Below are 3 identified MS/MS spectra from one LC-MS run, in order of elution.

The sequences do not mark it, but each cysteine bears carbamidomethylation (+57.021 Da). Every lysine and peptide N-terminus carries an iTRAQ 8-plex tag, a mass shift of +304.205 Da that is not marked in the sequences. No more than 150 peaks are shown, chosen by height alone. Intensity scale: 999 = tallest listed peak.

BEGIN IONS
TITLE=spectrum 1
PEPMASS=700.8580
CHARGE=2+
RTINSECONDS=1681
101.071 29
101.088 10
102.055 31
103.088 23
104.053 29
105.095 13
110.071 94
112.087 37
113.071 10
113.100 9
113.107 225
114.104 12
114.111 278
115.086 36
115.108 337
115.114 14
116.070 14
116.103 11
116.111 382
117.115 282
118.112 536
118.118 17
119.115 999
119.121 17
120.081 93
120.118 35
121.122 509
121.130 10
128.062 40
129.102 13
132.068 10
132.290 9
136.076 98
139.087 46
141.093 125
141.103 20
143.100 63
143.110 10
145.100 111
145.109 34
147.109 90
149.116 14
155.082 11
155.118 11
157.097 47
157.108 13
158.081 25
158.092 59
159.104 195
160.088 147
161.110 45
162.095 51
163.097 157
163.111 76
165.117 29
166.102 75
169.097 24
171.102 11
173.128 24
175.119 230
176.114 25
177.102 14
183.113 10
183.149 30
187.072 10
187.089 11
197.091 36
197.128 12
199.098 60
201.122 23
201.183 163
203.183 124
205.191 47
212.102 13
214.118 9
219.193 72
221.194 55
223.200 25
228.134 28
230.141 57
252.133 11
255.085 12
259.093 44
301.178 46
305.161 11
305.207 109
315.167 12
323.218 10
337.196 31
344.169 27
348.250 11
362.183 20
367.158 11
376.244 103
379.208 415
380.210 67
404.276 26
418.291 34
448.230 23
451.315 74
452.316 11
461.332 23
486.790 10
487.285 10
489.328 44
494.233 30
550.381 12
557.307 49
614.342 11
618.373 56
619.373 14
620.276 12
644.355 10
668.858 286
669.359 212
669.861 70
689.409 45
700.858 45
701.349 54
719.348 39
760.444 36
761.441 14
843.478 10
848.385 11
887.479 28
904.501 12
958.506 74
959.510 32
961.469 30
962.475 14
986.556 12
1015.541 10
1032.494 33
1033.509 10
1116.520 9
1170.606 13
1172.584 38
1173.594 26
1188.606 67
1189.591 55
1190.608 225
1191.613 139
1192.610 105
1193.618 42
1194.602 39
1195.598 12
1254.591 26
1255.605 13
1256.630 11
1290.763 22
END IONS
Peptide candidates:
- AIEAAM(+15.99)DGFR	firm, 99%
Modifications: oxidation on M6; Share of listed intensity explained: 57%
Identified fragments: imm. E = 102.055; imm. M = 104.053; imm. R-NH3 = 112.087; reporter = 113.107; reporter = 114.104; reporter = 114.111; reporter = 115.108; reporter = 115.114; reporter = 116.103; reporter = 116.111; reporter = 117.115; reporter = 118.112; reporter = 118.118; reporter = 119.115; reporter = 119.121; reporter = 120.118; reporter = 121.122; y1-H2O = 157.108; y1-NH3 = 158.092; y1 = 175.119; y2-NH3 = 305.161; a1 = 348.250; y3-NH3 = 362.183; b1 = 376.244; y3 = 379.208; y3 isotope = 380.210; a2 = 461.332; b2 = 489.328; y4 = 494.233; b3 = 618.373; b3 isotope = 619.373; precursor-CH4SO(2+) = 668.858; precursor-CH4SO(2+) isotope = 669.359; precursor-CH4SO(2+) 2nd isotope = 669.861; b4 = 689.409; precursor(2+) = 700.858; y7-CH4SO = 719.348; b5 = 760.444; b5 isotope = 761.441; b6-CH4SO = 843.478; y8-CH4SO = 848.385; b7-CH4SO = 958.506; b7-CH4SO isotope = 959.510; y9-CH4SO = 961.469; y9-CH4SO isotope = 962.475

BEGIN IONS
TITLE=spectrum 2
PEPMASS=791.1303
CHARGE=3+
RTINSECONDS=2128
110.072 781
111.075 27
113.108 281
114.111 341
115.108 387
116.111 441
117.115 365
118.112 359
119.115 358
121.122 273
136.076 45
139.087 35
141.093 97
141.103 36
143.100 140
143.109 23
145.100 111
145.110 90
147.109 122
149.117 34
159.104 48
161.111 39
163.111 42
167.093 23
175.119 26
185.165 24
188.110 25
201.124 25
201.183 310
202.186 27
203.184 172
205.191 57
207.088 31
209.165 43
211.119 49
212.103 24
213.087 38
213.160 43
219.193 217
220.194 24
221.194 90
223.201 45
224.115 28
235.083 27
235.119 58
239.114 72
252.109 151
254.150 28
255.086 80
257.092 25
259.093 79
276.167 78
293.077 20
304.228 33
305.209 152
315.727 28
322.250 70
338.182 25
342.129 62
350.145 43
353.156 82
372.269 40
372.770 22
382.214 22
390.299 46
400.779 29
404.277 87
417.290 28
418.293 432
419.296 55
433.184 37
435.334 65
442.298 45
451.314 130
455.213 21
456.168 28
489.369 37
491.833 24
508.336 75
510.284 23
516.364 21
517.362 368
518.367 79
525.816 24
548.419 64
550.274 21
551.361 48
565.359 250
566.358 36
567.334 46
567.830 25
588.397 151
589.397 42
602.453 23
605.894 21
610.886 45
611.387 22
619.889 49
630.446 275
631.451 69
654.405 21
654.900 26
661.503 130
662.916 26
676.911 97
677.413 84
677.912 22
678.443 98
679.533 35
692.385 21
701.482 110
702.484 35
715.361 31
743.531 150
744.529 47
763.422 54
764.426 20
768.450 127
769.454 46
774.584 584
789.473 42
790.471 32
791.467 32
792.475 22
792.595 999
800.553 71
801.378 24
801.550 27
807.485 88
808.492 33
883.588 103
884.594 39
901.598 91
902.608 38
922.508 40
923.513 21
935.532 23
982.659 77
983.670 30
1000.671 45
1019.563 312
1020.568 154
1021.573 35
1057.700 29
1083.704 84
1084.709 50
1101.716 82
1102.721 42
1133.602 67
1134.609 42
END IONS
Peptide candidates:
- LVILGTVTHNPDELGGK	firm, 99%
Modifications: only the fixed ones; Share of listed intensity explained: 60%
Identified fragments: imm. H = 110.072; imm. H isotope = 111.075; reporter = 113.108; reporter = 114.111; reporter = 115.108; reporter = 116.111; reporter = 117.115; reporter = 118.112; reporter = 119.115; reporter = 121.122; internal VI-CO = 185.165; internal TV = 201.124; internal TH-CO = 211.119; internal NP = 212.103; internal PD = 213.087; internal VI = 213.160; internal HN-CO = 224.115; internal TH = 239.114; internal HN = 252.109; cleaved tag = 305.209; internal VTH = 338.182; internal PDE = 342.129; internal THN = 353.156; a1 = 390.299; b1 = 418.293; b1 isotope = 419.296; y1 = 451.314; internal PDEL = 455.213; internal NPDE = 456.168; a2 = 489.369; y2 = 508.336; y7(2+) = 510.284; b2 = 517.362; b2 isotope = 518.367; y3 = 565.359; y3 isotope = 566.358; a3 = 602.453; b9-H2O(2+) = 610.886; b9-H2O(2+) isotope = 611.387; b9(2+) = 619.889; b3 = 630.446; b3 isotope = 631.451; b10(2+) = 676.911; b10(2+) isotope = 677.413; b10(2+) 2nd isotope = 677.912; y4 = 678.443; b4 = 743.531; b4 isotope = 744.529; y5-H2O = 789.473; y5-H2O isotope = 790.471; b5 = 800.553; b5 isotope = 801.550; y5 = 807.485; y5 isotope = 808.492; b6-H2O = 883.588; b6-H2O isotope = 884.594; b6 = 901.598; b6 isotope = 902.608; y6 = 922.508; y6 isotope = 923.513; b7-H2O = 982.659; b7-H2O isotope = 983.670; b7 = 1000.671; y7 = 1019.563; y7 isotope = 1020.568; y7 2nd isotope = 1021.573; b8-H2O = 1083.704; b8-H2O isotope = 1084.709; b8 = 1101.716; b8 isotope = 1102.721; y8 = 1133.602; y8 isotope = 1134.609

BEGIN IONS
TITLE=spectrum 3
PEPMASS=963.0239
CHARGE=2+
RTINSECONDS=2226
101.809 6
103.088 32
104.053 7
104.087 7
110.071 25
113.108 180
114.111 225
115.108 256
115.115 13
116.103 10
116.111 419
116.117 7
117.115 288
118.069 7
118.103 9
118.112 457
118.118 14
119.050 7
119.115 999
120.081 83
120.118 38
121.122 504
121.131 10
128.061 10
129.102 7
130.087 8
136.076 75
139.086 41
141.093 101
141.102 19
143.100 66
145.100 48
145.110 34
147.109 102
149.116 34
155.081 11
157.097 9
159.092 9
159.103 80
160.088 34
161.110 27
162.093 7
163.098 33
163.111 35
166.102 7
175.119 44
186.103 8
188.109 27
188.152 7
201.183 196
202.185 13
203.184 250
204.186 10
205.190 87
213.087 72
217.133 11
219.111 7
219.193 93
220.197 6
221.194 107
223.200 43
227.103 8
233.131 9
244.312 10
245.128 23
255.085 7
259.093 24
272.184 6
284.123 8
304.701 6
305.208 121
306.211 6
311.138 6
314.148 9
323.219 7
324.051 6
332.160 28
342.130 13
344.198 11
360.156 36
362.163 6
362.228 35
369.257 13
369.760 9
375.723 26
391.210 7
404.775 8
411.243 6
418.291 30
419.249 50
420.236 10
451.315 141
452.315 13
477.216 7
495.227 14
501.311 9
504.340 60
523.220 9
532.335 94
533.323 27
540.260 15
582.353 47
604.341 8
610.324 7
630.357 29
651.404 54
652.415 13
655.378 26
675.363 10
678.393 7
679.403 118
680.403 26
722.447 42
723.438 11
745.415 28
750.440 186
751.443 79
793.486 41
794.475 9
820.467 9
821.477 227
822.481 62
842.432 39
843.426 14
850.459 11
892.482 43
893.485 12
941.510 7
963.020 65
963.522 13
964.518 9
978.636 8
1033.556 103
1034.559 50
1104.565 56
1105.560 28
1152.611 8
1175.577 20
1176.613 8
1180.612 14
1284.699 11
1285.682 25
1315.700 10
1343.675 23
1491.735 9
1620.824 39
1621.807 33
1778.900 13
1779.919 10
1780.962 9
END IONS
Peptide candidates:
- GGLFAAPDFYMK	firm, 99%
Modifications: only the fixed ones; Share of listed intensity explained: 66%
Identified fragments: imm. M = 104.053; reporter = 113.108; reporter = 114.111; reporter = 115.108; reporter = 115.115; reporter = 116.103; reporter = 116.111; reporter = 116.117; reporter = 117.115; reporter = 118.103; reporter = 118.112; reporter = 118.118; reporter = 119.115; reporter = 120.118; reporter = 121.122; imm. Y = 136.076; internal APD = 284.123; cleaved tag = 305.208; cleaved tag isotope = 306.211; b1 = 362.228; b2 = 419.249; y1 = 451.315; y1 isotope = 452.315; a3 = 504.340; b3 = 532.335; y2 = 582.353; a4 = 651.404; b4 = 679.403; b4 isotope = 680.403; a5 = 722.447; y3 = 745.415; b5 = 750.440; b5 isotope = 751.443; b6 = 821.477; b6 isotope = 822.481; y4 = 892.482; y4 isotope = 893.485; precursor(2+) = 963.020; precursor(2+) isotope = 963.522; b8 = 1033.556; b8 isotope = 1034.559; y6 = 1104.565; y6 isotope = 1105.560; b9 = 1180.612; b10 = 1343.675

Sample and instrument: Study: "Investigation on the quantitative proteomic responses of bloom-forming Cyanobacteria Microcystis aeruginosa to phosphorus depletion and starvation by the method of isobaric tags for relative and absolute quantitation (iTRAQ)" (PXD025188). The specimen is from Microcystis aeruginosa. Recorded for this sample: strain: FACHB-905; material: cells; medium: BG-11 with varied phosphorus; time: 7 days; mixed conditions: phosphorus 5.4 mg/L (2 replicates), 0.054 mg/L (3 replicates), 0 mg/L (3 replicates); fraction: SCX fraction 10. The digesting enzyme was trypsin. Instrument: Q Exactive HF (fragmentation by HCD).